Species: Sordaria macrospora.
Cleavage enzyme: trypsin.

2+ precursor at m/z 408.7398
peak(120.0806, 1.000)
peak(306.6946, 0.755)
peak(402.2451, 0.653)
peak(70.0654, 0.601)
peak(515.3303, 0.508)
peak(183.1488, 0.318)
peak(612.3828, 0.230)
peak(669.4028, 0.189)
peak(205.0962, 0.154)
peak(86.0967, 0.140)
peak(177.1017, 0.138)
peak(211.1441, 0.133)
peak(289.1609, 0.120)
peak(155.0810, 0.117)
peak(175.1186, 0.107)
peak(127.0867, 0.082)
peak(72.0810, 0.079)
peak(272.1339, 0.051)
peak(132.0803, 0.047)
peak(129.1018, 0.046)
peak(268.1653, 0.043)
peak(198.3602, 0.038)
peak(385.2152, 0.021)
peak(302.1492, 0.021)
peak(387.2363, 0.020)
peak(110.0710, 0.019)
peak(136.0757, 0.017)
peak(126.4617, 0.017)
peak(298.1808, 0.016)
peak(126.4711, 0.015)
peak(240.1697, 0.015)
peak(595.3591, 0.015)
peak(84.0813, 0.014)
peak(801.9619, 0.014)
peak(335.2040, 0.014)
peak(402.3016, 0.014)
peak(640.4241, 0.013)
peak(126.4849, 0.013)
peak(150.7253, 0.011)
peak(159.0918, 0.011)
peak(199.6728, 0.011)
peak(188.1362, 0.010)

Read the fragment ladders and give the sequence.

The precursor ion (m/z 408.7398, charge 2+) has a neutral mass of 815.465 Da.

y ladder as read from the C-terminus, with water plus a proton (19.018) as the base:
y1 175.1186: +156.1008 = R
y2 289.1609: +114.0423 = N
y3 402.2451: +113.0842 = L/I
y4 515.3303: +113.0852 = L/I
y5 612.3828: +97.0525 = P
y6 669.4028: +57.0200 = G
Remaining mass between the last y ion and MH+: 147.07 = F

b series, N-terminal residue first, counted from a proton (1.007):
b2 205.0962: +204.0889 = maybe F + G; order not shown
b3 302.1492: +97.0530 = P

Matched peptide: FGPLINR. Calculated mass: 815.465 Da. The mass differences alone cannot distinguish L from I.

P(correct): 0.99
Ions assigned: 175.1186: y1; 289.1609: y2; 402.2451: y3; 515.3303: y4; 612.3828: y5; 306.6946: y5++; 669.4028: y6; 335.2040: y6++; 205.0962: b2; 302.1492: b3; 272.1339: y2-NH3; 385.2152: y3-NH3; 595.3591: y5-NH3; 298.1808: y5-NH3++; 177.1017: a2; 127.0867: GP-CO internal; 155.0810: GP internal; 183.1488: PL-CO internal; 211.1441: PL internal; 268.1653: GPL internal; 70.0654: immonium P; 86.0967: immonium L/I; 120.0806: immonium F